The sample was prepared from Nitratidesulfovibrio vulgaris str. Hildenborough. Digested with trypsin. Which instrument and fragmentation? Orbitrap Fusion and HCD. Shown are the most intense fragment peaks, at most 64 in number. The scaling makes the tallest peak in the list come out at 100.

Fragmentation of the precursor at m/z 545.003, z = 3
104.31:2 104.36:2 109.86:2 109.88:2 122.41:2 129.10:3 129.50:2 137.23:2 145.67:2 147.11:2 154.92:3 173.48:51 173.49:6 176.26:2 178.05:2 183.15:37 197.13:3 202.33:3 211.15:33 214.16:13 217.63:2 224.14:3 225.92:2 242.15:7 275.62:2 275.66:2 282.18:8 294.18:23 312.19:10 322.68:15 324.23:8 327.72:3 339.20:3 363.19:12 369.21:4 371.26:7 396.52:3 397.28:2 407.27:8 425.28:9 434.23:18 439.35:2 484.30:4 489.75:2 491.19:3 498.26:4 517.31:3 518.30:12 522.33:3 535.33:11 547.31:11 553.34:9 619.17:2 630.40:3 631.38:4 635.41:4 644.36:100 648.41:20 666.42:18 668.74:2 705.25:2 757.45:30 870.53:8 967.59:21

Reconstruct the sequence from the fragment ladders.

Precursor m/z = 545.003, charge = 3+, neutral mass = 1631.987 Da.

Take water plus a proton (19.018) as the start and read the y series from the C-terminus:
y1 147.11: +128.09 = K
y3 363.19: +216.08 = perhaps D + T, or E + S (order unknown)
y4 434.23: +71.04 = A
y5 547.31: +113.08 = L/I
y6 644.36: +97.05 = P
y7 757.45: +113.09 = L/I
y8 870.53: +113.08 = L/I
y9 967.59: +97.06 = P
Subtract the last y ion from the whole peptide (MH+): 665.40 = an unresolved gap

b ladder (N-terminus first), start = proton (1.007):
b2 242.15: +241.14 = perhaps L/I + Q (order unknown)
b3 339.20: +97.05 = P
b5 553.34: +214.14 = perhaps L/I + T (order unknown)
b6 666.42: +113.08 = L/I

What the steps support is (241.14 Da)P(214.14 Da)LPLLPLA(216.08 Da)K; they leave the rest open. Read L as L or I.

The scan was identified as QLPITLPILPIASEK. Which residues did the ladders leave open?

- QL: calculated 241.143, observed 241.14
- IT: calculated 214.132, observed 214.14
- SE: calculated 216.075, observed 216.08
Its calculated mass is 1631.986 Da, and the precursor gives 1631.987.

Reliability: 99%
Labelled peaks:
147.11,y1+
363.19,y3+
434.23,y4+
547.31,y5+
644.36,y6+
322.68,y6++
757.45,y7+
870.53,y8+
967.59,y9+
484.30,y9++
242.15,b2+
339.20,b3+
553.34,b5+
666.42,b6+
129.10,y1-H2O+
224.14,b2-H2O+
535.33,b5-H2O+
648.41,b6-H2O+
214.16,a2+
183.15,internal-LP-CO
211.15,internal-LP
282.18,internal-PIA
294.18,internal-PIT-H2O
312.19,internal-PIT
324.23,internal-LPI
369.21,internal-PIAS
425.28,internal-LPIT
498.26,internal-PIASE
522.33,internal-PITLP
635.41,internal-PITLPI